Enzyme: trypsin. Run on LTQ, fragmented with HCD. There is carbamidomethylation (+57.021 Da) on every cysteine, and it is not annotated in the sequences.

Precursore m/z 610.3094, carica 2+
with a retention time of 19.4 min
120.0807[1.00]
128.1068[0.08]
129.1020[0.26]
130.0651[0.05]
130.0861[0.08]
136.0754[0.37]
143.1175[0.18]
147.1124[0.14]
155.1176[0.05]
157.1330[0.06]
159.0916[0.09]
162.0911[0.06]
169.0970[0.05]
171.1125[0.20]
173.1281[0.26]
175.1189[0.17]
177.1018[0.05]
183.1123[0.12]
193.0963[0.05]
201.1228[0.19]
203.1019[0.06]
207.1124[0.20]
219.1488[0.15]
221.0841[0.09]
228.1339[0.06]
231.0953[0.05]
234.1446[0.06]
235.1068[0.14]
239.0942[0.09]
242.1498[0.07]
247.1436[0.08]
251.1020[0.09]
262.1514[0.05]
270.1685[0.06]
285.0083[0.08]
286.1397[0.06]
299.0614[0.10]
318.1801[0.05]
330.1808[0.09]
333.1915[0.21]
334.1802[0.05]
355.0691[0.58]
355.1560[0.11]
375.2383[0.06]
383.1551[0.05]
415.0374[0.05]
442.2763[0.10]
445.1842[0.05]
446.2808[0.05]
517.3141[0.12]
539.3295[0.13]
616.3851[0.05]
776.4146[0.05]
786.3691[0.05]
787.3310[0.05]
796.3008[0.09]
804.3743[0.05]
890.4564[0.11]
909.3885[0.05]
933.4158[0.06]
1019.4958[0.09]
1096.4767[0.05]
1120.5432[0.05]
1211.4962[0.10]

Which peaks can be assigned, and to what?
y1 147.1124
y2 333.1915
y3 446.2808
y4 517.3141
y5 616.3851
y6 776.4146
y7 890.4564
y8 1019.4958
y9 1120.5432
b2 201.1228
y1-H2O 129.1020
y1-NH3 130.0861
b2-H2O 183.1123
a2 173.1281
int. NCVA 445.1842
imm W 159.0916

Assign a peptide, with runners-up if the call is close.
{"VTENCVAIWK": 0.99}

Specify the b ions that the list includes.
b2.